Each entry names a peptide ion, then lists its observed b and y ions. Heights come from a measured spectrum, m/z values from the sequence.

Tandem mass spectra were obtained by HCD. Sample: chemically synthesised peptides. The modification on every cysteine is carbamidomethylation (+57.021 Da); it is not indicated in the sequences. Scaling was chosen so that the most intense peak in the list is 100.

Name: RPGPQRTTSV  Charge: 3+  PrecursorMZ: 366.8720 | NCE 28
1) 118.086;50 y1
2) 205.118;24 y2
3) 254.161;87 b2
4) 311.183;19 b3
5) 346.701;16 b6²⁺
6) 394.717;6 y7²⁺
7) 397.225;6 b7²⁺
8) 408.235;2 b4
9) 447.749;39 b8²⁺
10) 491.265;100 b9²⁺
11) 536.294;3 b5
12) 563.315;15 y5
13) 691.373;13 y6
14) 894.490;3 b8

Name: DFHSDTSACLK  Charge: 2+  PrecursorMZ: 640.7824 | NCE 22
1) 147.113;5 y1
2) 260.197;4 y2
3) 400.162;30 b3
4) 420.228;3 y3
5) 487.194;8 b4
6) 491.265;1 y4
7) 509.735;100 y9²⁺
8) 578.297;3 y5
9) 583.269;39 y10²⁺
10) 602.221;6 b5
11) 679.344;7 y6
12) 703.268;3 b6
13) 794.371;12 y7
14) 861.337;1 b8
15) 881.403;49 y8
16) 1018.462;6 y9
17) 1021.368;5 b9
18) 1134.452;4 b10

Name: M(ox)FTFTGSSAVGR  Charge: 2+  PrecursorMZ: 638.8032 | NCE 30
1) 175.119;15 y1
2) 232.140;17 y2
3) 295.111;91 b2
4) 331.209;4 y3
5) 396.159;30 b3
6) 402.246;7 y4
7) 489.278;10 y5
8) 576.310;15 y6
9) 633.331;73 y7
10) 734.379;90 y8
11) 881.448;98 y9
12) 982.495;100 y10
13) 1129.564;12 y11

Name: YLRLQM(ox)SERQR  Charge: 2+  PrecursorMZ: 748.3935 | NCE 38
1) 175.119;100 y1
2) 277.155;35 b2
3) 303.178;58 y2
4) 433.256;68 b3
5) 459.279;29 y3
6) 519.258;10 b8²⁺
7) 546.340;16 b4
8) 588.321;16 y4
9) 597.308;16 b9²⁺
10) 675.353;13 y5
11) 1037.508;10 b8

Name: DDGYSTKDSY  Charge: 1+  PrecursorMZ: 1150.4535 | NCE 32
1) 182.081;4 y1
2) 231.061;22 b2
3) 269.113;3 y2
4) 288.083;86 b3
5) 451.146;28 b4
6) 512.235;100 y4
7) 538.178;18 b5
8) 613.283;45 y5
9) 639.226;7 b6
10) 700.315;40 y6
11) 767.321;14 b7
12) 863.378;6 y7
13) 882.348;69 b8
14) 920.400;18 y8
15) 969.380;23 b9
16) 1035.427;6 y9

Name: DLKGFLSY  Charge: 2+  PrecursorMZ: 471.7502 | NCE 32
1) 182.081;100 y1
2) 229.118;5 b2
3) 269.113;50 y2
4) 357.213;3 b3
5) 414.235;7 b4
6) 561.303;25 b5
7) 674.387;22 b6
8) 714.382;13 y6
9) 761.419;7 b7

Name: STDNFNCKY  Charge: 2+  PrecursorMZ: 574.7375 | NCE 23
1) 182.081;26 y1
2) 189.087;53 b2
3) 304.114;9 b3
4) 310.176;20 y2
5) 418.157;12 b4
6) 470.207;23 y3
7) 480.698;12 y7²⁺
8) 484.201;6 b8²⁺
9) 531.221;15 y8²⁺
10) 565.225;18 b5
11) 584.250;46 y4
12) 679.268;6 b6
13) 731.318;28 y5
14) 839.299;9 b7
15) 845.361;35 y6
16) 960.388;100 y7
17) 967.394;11 b8
18) 1061.436;4 y8

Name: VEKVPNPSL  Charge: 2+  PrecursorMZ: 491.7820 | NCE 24
1) 132.102;10 y1
2) 219.134;7 y2
3) 229.118;71 b2
4) 316.187;94 y3
5) 334.192;7 b6²⁺
6) 357.213;16 b3
7) 382.719;51 b7²⁺
8) 426.235;100 b8²⁺
9) 430.230;8 y4
10) 442.248;1 y8²⁺
11) 456.282;66 b4
12) 527.282;55 y5
13) 553.334;8 b5
14) 626.351;13 y6
15) 667.377;73 b6
16) 754.446;89 y7
17) 764.430;2 b7
18) 851.462;10 b8
19) 883.488;37 y8

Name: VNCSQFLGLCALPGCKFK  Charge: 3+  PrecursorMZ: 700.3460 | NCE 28
1) 147.113;9 y1
2) 214.119;32 b2
3) 294.181;3 y2
4) 368.694;16 y6²⁺
5) 374.149;13 b3
6) 422.276;2 y3
7) 540.770;9 y9²⁺
8) 597.312;5 y10²⁺
9) 625.823;21 y11²⁺
10) 639.328;6 y5
11) 682.365;22 y12²⁺
12) 736.381;100 y6
13) 755.899;35 y13²⁺
14) 819.928;21 y14²⁺
15) 849.465;13 y7
16) 863.444;53 y15²⁺
17) 906.414;9 b8
18) 920.502;16 y8
19) 943.460;61 y16²⁺
20) 1000.481;37 y17²⁺
21) 1019.498;4 b9
22) 1080.533;20 y9
23) 1250.638;17 y11
24) 1363.723;6 y12

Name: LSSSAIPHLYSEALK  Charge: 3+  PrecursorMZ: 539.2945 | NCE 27
1) 147.113;6 y1
2) 201.123;37 b2
3) 260.197;2 y2
4) 288.155;2 b3
5) 331.234;3 y3
6) 446.225;9 b5
7) 480.761;9 y8²⁺
8) 529.287;95 y9²⁺
9) 547.309;3 y5
10) 585.830;15 y10²⁺
11) 621.348;14 y11²⁺
12) 664.864;24 y12²⁺
13) 708.380;100 y13²⁺
14) 710.372;10 y6
15) 751.896;91 y14²⁺
16) 793.420;1 b8
17) 823.456;10 y7
18) 960.515;5 y8
19) 1057.568;99 y9
20) 1170.652;2 y10
21) 1241.689;1 y11
22) 1356.679;2 b13

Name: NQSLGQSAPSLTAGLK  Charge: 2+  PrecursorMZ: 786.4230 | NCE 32
1) 147.113;6 y1
2) 243.109;73 b2
3) 260.197;4 y2
4) 317.218;8 y3
5) 330.141;22 b3
6) 388.255;13 y4
7) 443.225;3 b4
8) 489.303;18 y5
9) 500.246;4 b5
10) 602.387;6 y6
11) 628.305;2 b6
12) 689.419;4 y7
13) 786.472;100 y8
14) 857.509;32 y9
15) 944.541;66 y10
16) 1072.600;12 y11
17) 1129.621;81 y12
18) 1242.705;24 y13
19) 1329.737;39 y14

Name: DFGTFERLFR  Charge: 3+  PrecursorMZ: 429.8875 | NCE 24
1) 263.103;3 b2
2) 296.190;1 y4²⁺
3) 434.245;4 y6²⁺
4) 484.769;7 y7²⁺
5) 513.280;100 y8²⁺
6) 586.814;2 y9²⁺

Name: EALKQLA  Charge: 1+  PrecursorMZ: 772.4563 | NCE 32
1) 201.087;45 b2
2) 314.171;33 b3
3) 331.198;11 y3
4) 442.266;28 b4
5) 459.293;48 y4
6) 570.325;100 b5
7) 572.377;18 y5
8) 683.409;48 b6